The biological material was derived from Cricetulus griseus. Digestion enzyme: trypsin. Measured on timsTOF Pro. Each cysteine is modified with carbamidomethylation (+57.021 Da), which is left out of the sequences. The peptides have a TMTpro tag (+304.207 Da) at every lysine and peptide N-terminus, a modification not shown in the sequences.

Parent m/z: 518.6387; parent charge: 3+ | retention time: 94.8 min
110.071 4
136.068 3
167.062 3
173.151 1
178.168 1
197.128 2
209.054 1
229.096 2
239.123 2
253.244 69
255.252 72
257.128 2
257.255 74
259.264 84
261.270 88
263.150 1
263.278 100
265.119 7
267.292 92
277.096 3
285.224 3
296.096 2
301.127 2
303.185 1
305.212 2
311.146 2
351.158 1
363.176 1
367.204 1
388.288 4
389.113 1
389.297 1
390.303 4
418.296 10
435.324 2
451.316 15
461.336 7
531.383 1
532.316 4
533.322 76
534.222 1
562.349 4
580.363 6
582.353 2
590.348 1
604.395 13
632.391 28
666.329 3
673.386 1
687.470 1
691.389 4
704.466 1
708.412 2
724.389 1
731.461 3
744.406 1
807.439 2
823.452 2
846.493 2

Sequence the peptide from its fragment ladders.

The precursor appears at m/z 518.6387 with charge 3+; its neutral mass is 1552.894 Da.

y ladder from the C-terminus, baseline water + proton = 19.018:
y1 451.316: +432.298 = K(+304.21)
y2 580.363: +129.047 = E
y3 708.412: +128.049 = Q
y4 823.452: +115.040 = D
Gap from the last y ion to MH+: 730.45 = a gap that this step does not resolve

The b series goes from the N-terminus, and its starting value is a proton (1.007):
b1 418.296: +417.289 = L/I with the terminal +304.21
b2 533.322: +115.026 = D
b3 632.391: +99.069 = V
b4 731.461: +99.070 = V
b5 846.493: +115.032 = D
From the final b ion to the full peptide (MH+, water subtracted): 689.40 = a gap that this step does not resolve

The matching peptide is LDVVDQEK; 1552.896 Da is its calculated mass. The ladders do not distinguish L from I.

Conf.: 99%
Matched peaks:
m/z 305.212: whole tag
m/z 390.303: a1
m/z 418.296: b1
m/z 451.316: y1
m/z 533.322: b2
m/z 562.349: y2-18
m/z 580.363: y2
m/z 604.395: a3
m/z 632.391: b3
m/z 691.389: y3-17
m/z 708.412: y3
m/z 731.461: b4
m/z 823.452: y4
m/z 846.493: b5